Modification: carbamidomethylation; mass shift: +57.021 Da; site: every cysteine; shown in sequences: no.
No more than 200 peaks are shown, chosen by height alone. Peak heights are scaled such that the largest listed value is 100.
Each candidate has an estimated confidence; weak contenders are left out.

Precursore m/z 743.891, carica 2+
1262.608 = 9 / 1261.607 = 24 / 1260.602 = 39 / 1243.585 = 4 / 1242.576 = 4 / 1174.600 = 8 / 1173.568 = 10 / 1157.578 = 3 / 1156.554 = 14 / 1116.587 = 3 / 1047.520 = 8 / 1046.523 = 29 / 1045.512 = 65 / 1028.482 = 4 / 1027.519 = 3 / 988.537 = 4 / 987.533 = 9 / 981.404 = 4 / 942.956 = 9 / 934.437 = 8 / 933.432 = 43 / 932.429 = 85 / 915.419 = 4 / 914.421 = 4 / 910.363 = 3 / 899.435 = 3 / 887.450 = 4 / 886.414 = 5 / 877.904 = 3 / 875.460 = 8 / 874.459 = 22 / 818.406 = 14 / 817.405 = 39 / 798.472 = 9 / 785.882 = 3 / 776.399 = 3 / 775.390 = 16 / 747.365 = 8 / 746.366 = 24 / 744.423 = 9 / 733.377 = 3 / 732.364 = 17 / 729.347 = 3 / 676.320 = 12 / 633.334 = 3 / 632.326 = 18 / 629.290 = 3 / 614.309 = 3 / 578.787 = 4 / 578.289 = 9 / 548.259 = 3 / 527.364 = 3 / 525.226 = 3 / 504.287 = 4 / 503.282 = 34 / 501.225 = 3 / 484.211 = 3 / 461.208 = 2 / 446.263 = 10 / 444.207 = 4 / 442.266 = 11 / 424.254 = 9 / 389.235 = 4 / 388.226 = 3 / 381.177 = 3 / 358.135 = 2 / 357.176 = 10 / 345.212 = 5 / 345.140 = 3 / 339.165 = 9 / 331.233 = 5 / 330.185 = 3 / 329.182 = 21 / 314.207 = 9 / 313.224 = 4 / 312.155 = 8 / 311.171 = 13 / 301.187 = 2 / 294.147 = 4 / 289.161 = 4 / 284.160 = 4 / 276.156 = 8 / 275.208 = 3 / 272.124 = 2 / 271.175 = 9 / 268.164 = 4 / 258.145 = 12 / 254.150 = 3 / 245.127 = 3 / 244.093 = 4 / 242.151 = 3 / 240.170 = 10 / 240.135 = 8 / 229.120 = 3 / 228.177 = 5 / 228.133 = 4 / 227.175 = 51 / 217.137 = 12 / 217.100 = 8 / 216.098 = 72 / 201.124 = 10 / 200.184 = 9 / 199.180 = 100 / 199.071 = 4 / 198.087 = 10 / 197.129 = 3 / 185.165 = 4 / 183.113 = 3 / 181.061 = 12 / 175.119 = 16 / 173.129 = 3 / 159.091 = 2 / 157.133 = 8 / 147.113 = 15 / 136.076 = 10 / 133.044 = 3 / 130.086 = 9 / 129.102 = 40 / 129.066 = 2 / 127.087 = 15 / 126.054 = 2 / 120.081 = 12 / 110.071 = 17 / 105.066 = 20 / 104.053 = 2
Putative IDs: {"LLSQIDANEGGLEK": "confident"}
Chemical formula: C63H107N17O24
Calculated monoisotopic mass: 1485.7675 Da
Matched intensity: 69%
Cleavages seen: 12 of 13
Neutral mass: 1485.767 Da
Stretches of unproven order: none
Annotated peaks:
y1+: 147.113
y2+: 276.156
y3+: 389.235
y4+: 446.263
y5+: 503.282
y6+: 632.326
y7+: 746.366
y8+: 817.405
y9+: 932.429
y10+: 1045.512
y11+: 1173.568
y12+: 1260.602
b2+: 227.175
b3+: 314.207
b4+: 442.266
y1-H2O+: 129.102
y1-NH3+: 130.086
y2-H2O+: 258.145
y6-H2O+: 614.309
y7-NH3+: 729.347
y9-H2O+: 914.421
y10-NH3+: 1028.482
y11-NH3+: 1156.554
y11-H2O++: 578.289
b4-H2O+: 424.254
a2+: 199.180
int. LS-CO: 173.129
int. LS-H2O: 183.113
int. SQ-H2O: 198.087
int. LS: 201.124
int. SQ: 216.098
int. GGL: 228.133
int. ID: 229.120
int. QI: 242.151
int. NE: 244.093
int. LSQ-H2O: 311.171
int. LSQ: 329.182
int. QID: 357.176
int. NEGG: 358.135
int. SQID: 444.207
a2+ isotope: 200.184
int. SQ isotope: 217.100
b2+ isotope: 228.177
int. LSQ isotope: 330.185
y5+ isotope: 504.287
y11-H2O++ isotope: 578.787
y6+ isotope: 633.334
y7+ isotope: 747.365
y8+ isotope: 818.406
y9-H2O+ isotope: 915.419
y9+ isotope: 933.432
y9+ 2nd isotope: 934.437
y10+ isotope: 1046.523
y10+ 2nd isotope: 1047.520
y12+ isotope: 1261.607
y12+ 2nd isotope: 1262.608
Probably co-isolated: GVTNEIVVQCVGGR [z=2] - y1+ 175.119, y3+ 289.161, y4+ 388.226, y5+ 548.259, y6+ 676.320, y7+ 775.390, y8+ 874.459, y9+ 987.533, y10+ 1116.587

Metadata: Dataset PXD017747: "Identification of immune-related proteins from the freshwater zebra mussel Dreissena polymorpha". Species: Dreissena polymorpha. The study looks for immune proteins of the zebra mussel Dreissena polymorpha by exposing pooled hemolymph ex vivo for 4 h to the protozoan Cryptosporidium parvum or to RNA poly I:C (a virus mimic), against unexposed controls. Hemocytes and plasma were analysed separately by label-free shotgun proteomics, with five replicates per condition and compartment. Enzymatic digestion was performed using trypsin. Instrument | Q Exactive HF.